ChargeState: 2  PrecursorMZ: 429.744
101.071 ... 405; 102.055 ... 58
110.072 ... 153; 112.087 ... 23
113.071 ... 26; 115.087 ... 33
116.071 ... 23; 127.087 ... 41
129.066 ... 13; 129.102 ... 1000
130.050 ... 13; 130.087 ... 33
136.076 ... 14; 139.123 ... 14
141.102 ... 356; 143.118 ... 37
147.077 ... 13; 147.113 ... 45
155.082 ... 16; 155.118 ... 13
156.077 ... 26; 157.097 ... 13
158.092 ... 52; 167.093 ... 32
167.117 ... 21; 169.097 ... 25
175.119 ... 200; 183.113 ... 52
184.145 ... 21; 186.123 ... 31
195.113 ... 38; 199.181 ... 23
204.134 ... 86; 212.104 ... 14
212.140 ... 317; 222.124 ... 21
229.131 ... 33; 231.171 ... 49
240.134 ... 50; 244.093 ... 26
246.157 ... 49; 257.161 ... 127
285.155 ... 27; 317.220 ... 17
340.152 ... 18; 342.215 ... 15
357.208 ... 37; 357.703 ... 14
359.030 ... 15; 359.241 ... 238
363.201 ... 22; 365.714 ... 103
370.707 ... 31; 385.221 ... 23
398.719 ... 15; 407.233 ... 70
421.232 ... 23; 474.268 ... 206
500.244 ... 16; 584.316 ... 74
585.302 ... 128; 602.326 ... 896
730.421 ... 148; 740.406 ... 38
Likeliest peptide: (+57.02)-AKQDLAR, probability 0.85
Modified residues: carbamidomethylation on the N-terminus
Explained intensity: 49%
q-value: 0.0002
Order not shown by the fragments: none
Identified fragments: 101.071: a1; 112.087: Imm-R-NH3; 129.066: b1; 158.092: y1-NH3; 175.119: y1; 229.131: y2-NH3; 240.134: b2-NH3; 244.093: internal QD; 246.157: y2; 257.161: b2; 342.215: y3-NH3; 359.241: y3; 365.714: y6++; 385.221: b3; 421.232: p-NH3++; 474.268: y4; 500.244: b4; 584.316: y5-H2O; 585.302: y5-NH3; 602.326: y5; 730.421: y6

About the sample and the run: The analysed material came from Homo sapiens. Recorded for this sample: material: skin stratum corneum (tape strip); clinical group: normal skin. Enzyme used for proteolysis: trypsin. Mass spectrometer: Q Exactive. Fragmentation method: HCD.